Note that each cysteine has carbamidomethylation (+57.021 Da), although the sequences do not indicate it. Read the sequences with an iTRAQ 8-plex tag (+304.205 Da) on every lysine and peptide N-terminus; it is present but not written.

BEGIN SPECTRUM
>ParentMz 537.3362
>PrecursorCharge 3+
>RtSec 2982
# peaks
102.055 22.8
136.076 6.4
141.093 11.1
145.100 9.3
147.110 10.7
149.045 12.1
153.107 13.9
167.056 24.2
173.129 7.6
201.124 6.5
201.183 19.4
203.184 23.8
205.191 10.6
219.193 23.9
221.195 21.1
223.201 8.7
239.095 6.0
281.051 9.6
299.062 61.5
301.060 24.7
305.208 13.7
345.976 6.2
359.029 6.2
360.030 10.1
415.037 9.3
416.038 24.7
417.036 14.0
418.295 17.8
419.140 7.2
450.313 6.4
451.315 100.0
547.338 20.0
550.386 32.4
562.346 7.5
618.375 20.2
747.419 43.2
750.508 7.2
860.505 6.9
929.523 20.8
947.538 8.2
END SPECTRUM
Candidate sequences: {"LEAELSLVK": "99%"}
Calculated monoisotopic mass: 1608.9912 Da; Precursor error: -2.7 ppm; Share of listed intensity explained: 42%; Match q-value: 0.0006; Protein: Diaphanous (C7M84_000629, A0A3R7MEU9); Species: Penaeus vannamei; Precursor neutral mass: 1608.987 Da; Order taken from the database: none
Annotation: 451.315 [y1], 747.419 [b4], 550.386 [y2], 102.055 [imm. E], 929.523 [b6-18], 618.375 [b3], 547.338 [b2], 418.295 [b1], 947.538 [b6], 750.508 [y4], 860.505 [b5]

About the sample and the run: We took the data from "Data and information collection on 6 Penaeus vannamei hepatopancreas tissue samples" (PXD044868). Source species: Penaeus vannamei. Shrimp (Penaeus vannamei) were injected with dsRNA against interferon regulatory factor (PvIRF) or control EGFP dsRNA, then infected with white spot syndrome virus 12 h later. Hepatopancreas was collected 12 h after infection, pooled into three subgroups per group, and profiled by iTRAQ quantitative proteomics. Recorded for this sample: material: hepatopancreas; treatment: white spot syndrome virus infection; time: 12 h post infection. Protein cleavage by trypsin. Acquisition instrument: Q Exactive HF.